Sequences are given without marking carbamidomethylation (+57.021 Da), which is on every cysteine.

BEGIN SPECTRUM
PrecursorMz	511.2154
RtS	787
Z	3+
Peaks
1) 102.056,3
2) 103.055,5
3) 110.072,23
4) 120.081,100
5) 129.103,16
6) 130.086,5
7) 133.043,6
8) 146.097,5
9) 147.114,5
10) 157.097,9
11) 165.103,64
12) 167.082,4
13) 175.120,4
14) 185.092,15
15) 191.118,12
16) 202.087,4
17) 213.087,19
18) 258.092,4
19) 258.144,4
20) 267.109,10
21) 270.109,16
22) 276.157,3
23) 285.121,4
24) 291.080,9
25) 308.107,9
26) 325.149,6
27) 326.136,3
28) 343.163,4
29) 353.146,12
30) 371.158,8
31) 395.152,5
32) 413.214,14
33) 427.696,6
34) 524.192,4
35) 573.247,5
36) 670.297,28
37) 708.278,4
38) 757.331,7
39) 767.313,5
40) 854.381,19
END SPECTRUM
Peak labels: 147.114: y1 | 276.157: y2 | 413.214: y3 | 573.247: y4 | 670.297: y5 | 757.331: y6 | 854.381: y7 | 427.696: y7(2+) | 308.107: b2 | 129.103: y1-H2O | 130.086: y1-NH3 | 258.144: y2-H2O | 157.097: internal PS-CO | 167.082: internal PS-H2O | 185.092: internal PS | 213.087: internal PD | 258.092: internal CP | 267.109: internal HE | 270.109: internal PDG | 343.163: internal GTPS | 371.158: internal PDGT | 395.152: internal PCH | 524.192: internal PCHE | 708.278: internal PSPCHE | 102.056: E immonium | 110.072: H immonium | 120.081: F immonium | 133.043: C(cam) immonium
Suggested sequence: FCPDGTPSPCHEK (99%)
Calculated mass: 1530.6231 Da
Share of listed intensity explained: 73%
Backbone bonds with an ion: 8 of 12
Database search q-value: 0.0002
Measured neutral mass: 1530.624 Da
Residues the ladder does not order: F1-C2, P3-T6

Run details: Digestion enzyme: trypsin. Data were collected with HCD fragmentation on Q Exactive.